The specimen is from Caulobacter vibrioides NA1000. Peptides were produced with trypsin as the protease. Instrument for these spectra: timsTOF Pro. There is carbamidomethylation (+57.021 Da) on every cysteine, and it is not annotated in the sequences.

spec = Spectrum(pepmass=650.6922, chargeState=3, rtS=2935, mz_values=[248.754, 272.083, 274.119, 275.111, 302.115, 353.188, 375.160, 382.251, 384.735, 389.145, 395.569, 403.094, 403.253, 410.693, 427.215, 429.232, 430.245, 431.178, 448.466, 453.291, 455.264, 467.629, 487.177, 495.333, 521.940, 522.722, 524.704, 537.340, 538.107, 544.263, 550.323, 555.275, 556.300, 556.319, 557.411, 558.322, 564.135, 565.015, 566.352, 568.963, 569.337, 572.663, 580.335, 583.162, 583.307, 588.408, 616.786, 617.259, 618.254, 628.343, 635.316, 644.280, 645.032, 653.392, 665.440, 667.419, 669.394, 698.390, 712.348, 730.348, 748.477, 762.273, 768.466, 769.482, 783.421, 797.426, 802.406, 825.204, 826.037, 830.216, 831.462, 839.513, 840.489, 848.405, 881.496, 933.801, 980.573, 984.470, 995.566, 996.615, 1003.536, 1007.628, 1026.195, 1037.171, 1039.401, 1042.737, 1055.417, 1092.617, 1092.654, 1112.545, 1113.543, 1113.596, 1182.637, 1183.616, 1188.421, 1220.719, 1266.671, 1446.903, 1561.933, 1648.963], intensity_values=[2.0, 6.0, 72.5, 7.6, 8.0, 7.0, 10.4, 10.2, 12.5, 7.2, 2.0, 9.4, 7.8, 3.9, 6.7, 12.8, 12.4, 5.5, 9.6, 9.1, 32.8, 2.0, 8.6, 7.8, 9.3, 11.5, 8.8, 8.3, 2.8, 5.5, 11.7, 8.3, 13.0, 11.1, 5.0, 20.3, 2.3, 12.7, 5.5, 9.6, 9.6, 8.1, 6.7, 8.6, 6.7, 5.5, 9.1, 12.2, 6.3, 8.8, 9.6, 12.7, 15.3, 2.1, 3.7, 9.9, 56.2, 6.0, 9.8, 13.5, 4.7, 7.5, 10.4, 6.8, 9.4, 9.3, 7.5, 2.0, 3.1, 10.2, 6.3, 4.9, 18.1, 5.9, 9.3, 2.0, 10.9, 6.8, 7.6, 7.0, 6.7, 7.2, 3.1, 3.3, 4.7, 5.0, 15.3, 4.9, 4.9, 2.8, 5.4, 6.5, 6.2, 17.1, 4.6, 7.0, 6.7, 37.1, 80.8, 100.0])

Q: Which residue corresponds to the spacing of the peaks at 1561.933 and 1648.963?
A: Gap 87.030: serine (S), residue mass 87.032.

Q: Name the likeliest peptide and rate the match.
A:
1. DWSDLIKPGVAVITPNPK [99%]

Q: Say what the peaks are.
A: 455.264 y4, 556.300 y5, 669.394 y6, 768.466 y7, 384.735 y7^2+, 839.513 y8, 1092.654 y11, 1220.719 y12, 667.419 y13^2+, 1446.903 y14, 1561.933 y15, 1648.963 y16, 302.115 b2, 389.145 b3, 617.259 b5, 730.348 b6, 1182.637 b11, 583.307 b11-NH3^2+, 274.119 a2, 645.032 p-NH3^3+, 537.340 int. PGVAVI

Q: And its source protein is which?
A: ABC-type sulfate transport system, periplasmic component (CCNA_00288, A0A0H3C475), residues 150 to 167.